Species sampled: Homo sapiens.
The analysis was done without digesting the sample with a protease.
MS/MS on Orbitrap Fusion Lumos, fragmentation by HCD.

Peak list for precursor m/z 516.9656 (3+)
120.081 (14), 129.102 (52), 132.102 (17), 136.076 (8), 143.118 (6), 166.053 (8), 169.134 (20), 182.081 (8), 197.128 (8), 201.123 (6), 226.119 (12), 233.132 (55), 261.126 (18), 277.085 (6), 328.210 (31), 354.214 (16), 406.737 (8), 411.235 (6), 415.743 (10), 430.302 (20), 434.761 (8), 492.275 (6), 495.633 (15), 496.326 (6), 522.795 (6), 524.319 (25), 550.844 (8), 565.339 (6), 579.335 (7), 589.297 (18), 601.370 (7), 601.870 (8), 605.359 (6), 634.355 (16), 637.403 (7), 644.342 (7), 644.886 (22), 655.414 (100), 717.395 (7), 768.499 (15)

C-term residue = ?
Leucine or isoleucine [L/I].

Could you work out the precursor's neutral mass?
With 1.00728 as the proton mass, (m/z − 1.00728) × 3 = 1547.875 Da.

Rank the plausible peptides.
M(ox)LSTGFKIPQKGIL
Estimated confidence: firm, 99%
Lower-ranked matches: n/a

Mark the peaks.
imm. F 120.081 | y1 132.102 | b2-CH4SO 197.128 | int LS 201.123 | int PQ 226.119 | a2 233.132 | b2 261.126 | y6++ 328.210 | int PQK 354.214 | int PQKG 411.235 | y4 430.302 | prec-CH4SO+++ 495.633 | int PQKGI 524.319 | y10++ 550.844 | b6-CH4SO 589.297 | y11++ 601.370 | y11++ isotope 601.870 | b12-NH3++ 644.342 | y12++ 644.886 | y6 655.414 | b7-CH4SO 717.395 | y7 768.499

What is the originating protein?
Carbamoyl-phosphate synthase [ammonia], mitochondrial (CPS1, P31327), residues 1350 to 1363.

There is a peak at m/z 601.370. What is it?
m/z 601.370 is assigned as y11++, that is, the last 11 residues (TGFKIPQKGIL), charge 2+.

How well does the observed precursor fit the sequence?
The calculated value is m/z 516.9655, and the resulting error is +0.3 ppm.